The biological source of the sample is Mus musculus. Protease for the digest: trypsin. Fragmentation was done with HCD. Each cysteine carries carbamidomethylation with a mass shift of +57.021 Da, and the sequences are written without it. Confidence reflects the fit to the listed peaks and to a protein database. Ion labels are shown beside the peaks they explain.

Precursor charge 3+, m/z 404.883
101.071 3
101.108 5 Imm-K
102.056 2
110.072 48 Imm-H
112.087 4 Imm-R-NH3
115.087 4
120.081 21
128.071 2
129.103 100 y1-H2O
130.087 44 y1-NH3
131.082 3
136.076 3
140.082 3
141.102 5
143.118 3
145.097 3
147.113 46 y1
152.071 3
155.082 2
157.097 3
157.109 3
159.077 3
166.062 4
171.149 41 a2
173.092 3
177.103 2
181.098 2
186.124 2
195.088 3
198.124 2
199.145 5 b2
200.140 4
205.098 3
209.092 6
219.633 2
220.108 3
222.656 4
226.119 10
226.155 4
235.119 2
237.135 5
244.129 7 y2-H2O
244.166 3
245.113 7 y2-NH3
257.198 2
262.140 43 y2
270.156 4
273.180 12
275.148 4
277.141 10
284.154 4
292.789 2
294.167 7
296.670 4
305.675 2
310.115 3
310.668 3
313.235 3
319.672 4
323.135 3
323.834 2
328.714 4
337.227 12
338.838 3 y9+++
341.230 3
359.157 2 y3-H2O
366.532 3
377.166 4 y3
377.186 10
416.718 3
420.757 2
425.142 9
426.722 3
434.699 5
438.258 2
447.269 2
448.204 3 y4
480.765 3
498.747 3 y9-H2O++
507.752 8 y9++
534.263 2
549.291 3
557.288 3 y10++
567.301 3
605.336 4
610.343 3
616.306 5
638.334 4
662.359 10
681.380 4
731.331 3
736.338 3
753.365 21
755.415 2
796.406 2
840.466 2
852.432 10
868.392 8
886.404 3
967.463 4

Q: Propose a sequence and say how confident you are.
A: VVHRTATADDK
Probability: 99%